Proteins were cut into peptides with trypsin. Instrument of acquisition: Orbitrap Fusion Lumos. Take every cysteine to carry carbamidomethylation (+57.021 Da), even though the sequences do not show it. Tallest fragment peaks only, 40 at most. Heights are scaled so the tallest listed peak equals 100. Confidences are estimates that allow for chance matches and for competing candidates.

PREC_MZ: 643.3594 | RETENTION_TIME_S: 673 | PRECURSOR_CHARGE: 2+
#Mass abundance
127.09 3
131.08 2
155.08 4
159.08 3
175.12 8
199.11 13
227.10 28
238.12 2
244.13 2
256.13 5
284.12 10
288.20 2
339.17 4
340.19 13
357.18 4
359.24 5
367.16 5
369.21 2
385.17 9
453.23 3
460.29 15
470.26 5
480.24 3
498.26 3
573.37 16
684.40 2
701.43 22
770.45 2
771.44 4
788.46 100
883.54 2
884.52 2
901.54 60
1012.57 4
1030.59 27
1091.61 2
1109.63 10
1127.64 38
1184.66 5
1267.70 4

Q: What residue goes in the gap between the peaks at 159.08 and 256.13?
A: Delta = 97.05; match: proline (P) (residue mass 97.05).

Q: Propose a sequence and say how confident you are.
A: TGPELSQLTALR (confidence 0.99)

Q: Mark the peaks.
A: 127.09 is int. GP-CO, 131.08 is a2, 155.08 is int. GP, 159.08 is b2, 175.12 is y1, 199.11 is int. PE-CO, 227.10 is int. PE, 238.12 is b3-H2O, 256.13 is b3, 284.12 is int. GPE, 288.20 is y2, 340.19 is int. PEL, 357.18 is a4, 359.24 is y3, 367.16 is b4-H2O, 385.17 is b4, 460.29 is y4, 470.26 is a5, 480.24 is b5-H2O, 498.26 is b5, 573.37 is y5, 684.40 is y6-NH3, 701.43 is y6, 770.45 is y7-H2O, 771.44 is y7-NH3, 788.46 is y7, 883.54 is y8-H2O, 884.52 is y8-NH3, 901.54 is y8, 1012.57 is y9-H2O, 1030.59 is y9, 1109.63 is y10-H2O, 1127.64 is y10, 1184.66 is y11

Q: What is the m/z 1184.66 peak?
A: The ion at m/z 1184.66 is y11, corresponding to the last 11 residues (GPELSQLTALR), charge 1+.

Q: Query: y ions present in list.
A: y1, y2, y3, y4, y5, y6, y7, y8, y9, y10 and y11.

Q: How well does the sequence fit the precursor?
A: +0.4 ppm, based on a calculated m/z of 643.3592.

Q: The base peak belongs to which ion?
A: Ion: y7. m/z: 788.46. Corresponds to the last 7 residues (SQLTALR), charge 1+.